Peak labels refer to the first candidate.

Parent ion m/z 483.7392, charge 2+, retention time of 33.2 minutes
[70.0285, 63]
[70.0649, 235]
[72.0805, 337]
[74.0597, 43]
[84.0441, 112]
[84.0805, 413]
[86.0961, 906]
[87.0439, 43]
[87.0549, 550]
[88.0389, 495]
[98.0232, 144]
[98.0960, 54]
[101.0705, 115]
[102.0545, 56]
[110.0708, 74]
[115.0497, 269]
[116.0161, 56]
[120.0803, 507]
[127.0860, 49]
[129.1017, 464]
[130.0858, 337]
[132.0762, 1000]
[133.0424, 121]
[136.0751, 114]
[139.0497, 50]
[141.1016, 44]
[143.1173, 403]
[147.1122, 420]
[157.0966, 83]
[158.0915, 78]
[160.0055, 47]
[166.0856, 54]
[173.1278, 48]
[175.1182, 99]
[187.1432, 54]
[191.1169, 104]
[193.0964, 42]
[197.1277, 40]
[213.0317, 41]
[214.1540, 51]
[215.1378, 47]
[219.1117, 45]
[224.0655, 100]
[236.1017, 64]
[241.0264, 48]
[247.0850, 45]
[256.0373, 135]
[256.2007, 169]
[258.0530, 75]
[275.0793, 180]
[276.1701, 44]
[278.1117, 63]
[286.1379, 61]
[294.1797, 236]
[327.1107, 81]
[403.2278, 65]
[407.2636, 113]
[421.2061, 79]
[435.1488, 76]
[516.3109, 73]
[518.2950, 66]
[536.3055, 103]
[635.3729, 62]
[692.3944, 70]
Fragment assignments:
| m/z | ion |
|---|---|
| 147.1122 | y(1) +K |
| 294.1797 | y(2) +F |
| 407.2636 | y(3) +L |
| 536.3055 | y(4) +E |
| 635.3729 | y(5) +V |
| 692.3944 | y(6) +G |
| 275.0793 | b(2) +NC(cam) |
| 129.1017 | y(1)-H2O |
| 130.0858 | y(1)-NH3 |
| 276.1701 | y(2)-H2O |
| 518.2950 | y(4)-H2O |
| 258.0530 | b(2)-NH3 |
| 87.0549 | a(1) |
| 247.0850 | a(2) |
| 286.1379 | int. GVE |
| 72.0805 | immonium V |
| 84.0441 | immonium E-H2O |
| 84.0805 | immonium K-NH3 |
| 86.0961 | immonium L/I |
| 102.0545 | immonium E |
| 120.0803 | immonium F |
| 133.0424 | immonium C(cam) |
Candidate sequences:
#1 NC(cam)GVELFK (99%)
Theoretical neutral mass: 965.4641 Da; Mass error: -0.2 ppm; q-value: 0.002; Specificity: one end was not made by the enzyme; Order not shown by the fragments: N1-C2

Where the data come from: Protease used: trypsin. Dissociation method: HCD.